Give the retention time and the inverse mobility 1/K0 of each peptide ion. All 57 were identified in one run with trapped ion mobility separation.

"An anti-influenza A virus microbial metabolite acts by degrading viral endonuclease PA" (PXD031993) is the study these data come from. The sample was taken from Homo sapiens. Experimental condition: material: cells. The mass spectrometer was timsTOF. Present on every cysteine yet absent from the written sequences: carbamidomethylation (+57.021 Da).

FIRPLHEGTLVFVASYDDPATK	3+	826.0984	55.6	0.989
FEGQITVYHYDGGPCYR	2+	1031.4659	40.4	1.173
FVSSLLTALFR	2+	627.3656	86.4	0.929
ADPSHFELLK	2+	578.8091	35.7	0.926
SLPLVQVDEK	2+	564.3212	41.0	0.921
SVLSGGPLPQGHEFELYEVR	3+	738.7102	60.2	0.943
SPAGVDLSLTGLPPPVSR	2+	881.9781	64.6	1.112
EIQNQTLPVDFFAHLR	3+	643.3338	74.2	0.921
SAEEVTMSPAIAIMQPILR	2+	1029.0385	82.7	1.214
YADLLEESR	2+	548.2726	32.6	0.877
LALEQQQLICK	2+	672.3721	38.4	0.988
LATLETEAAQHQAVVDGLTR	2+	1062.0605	43.8	1.287
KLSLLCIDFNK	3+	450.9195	57.4	0.761
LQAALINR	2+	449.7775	22.3	0.813
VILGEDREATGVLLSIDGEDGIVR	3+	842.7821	69.7	0.982
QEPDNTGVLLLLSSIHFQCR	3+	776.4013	83.3	1.052
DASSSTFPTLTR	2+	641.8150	38.4	0.941
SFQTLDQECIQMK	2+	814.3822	41.7	1.047
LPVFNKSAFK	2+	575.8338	37.4	0.926
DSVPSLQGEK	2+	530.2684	19.2	0.835
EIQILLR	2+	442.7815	47.9	0.800
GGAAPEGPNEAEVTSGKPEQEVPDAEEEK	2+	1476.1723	26.4	1.349
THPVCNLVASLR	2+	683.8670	35.6	0.989
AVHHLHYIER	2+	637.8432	7.3	0.988
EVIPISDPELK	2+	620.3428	47.5	0.925
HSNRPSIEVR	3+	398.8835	7.8	0.783
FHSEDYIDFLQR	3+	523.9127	55.4	0.796
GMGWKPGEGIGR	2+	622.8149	27.8	0.939
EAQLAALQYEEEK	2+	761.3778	37.4	1.029
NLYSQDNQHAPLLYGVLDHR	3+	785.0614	52.8	1.009
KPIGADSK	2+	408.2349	3.0	0.797
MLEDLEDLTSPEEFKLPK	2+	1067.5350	72.3	1.239
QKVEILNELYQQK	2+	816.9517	43.9	1.069
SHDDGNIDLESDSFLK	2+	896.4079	45.7	1.119
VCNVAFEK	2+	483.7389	17.9	0.824
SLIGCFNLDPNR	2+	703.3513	59.7	0.972
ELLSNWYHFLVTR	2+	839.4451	79.6	1.134
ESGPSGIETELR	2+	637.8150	30.1	0.930
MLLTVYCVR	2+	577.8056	53.0	0.915
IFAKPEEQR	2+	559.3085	9.5	0.929
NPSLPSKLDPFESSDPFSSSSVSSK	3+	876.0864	61.8	0.977
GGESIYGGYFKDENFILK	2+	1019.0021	62.5	1.256
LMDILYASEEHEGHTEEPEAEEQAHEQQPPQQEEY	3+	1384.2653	46.3	1.246
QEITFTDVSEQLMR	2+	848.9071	66.8	1.083
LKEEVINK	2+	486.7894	8.9	0.835
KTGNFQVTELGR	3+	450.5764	25.5	0.767
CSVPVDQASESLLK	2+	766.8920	42.6	1.043
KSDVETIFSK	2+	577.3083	26.7	0.900
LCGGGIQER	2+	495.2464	12.7	0.843
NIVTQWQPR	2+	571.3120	38.0	0.873
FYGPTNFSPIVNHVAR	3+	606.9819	52.6	0.907
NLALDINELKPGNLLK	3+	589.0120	70.2	0.874
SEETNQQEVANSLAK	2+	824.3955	19.8	1.060
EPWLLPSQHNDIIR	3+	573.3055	54.2	0.862
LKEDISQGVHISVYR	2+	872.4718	33.7	1.148
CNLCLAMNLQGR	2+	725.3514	47.8	1.004
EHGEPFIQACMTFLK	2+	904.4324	61.5	1.123